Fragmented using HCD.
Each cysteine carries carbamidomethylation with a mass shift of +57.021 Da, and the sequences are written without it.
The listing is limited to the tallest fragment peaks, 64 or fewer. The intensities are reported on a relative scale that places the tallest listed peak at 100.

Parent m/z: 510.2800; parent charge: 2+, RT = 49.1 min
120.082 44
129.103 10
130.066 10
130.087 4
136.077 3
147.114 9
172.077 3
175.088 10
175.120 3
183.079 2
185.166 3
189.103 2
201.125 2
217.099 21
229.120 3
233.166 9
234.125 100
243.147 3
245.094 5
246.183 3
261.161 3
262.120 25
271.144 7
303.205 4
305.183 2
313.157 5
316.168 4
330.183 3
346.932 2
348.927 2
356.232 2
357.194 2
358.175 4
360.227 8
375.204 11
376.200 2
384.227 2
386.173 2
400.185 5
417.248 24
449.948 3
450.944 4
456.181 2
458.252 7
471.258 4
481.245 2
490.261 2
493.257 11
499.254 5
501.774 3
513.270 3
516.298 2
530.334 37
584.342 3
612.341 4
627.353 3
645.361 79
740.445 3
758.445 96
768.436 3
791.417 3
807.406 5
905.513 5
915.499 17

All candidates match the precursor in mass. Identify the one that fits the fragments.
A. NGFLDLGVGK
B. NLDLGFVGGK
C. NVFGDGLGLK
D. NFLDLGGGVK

Candidate D, NFLDLGGGVK.

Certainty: fairly confident, 90%
Identified fragments: {"Imm-F": 120.082, "y1-H2O": 129.103, "y1-NH3": 130.087, "y1": 147.114, "LD-CO internal": 201.125, "LD internal": 229.120, "FL-CO internal": 233.166, "a2": 234.125, "b2-NH3": 245.094, "y2": 246.183, "FL internal": 261.161, "b2": 262.120, "GGGV internal": 271.144, "y3": 303.205, "b3-H2O": 357.194, "b3-NH3": 358.175, "y4": 360.227, "b3": 375.204, "y5": 417.248, "parent-NH3 2+": 501.774, "y6": 530.334, "y7-H2O": 627.353, "y7": 645.361, "y8": 758.445, "y9": 905.513}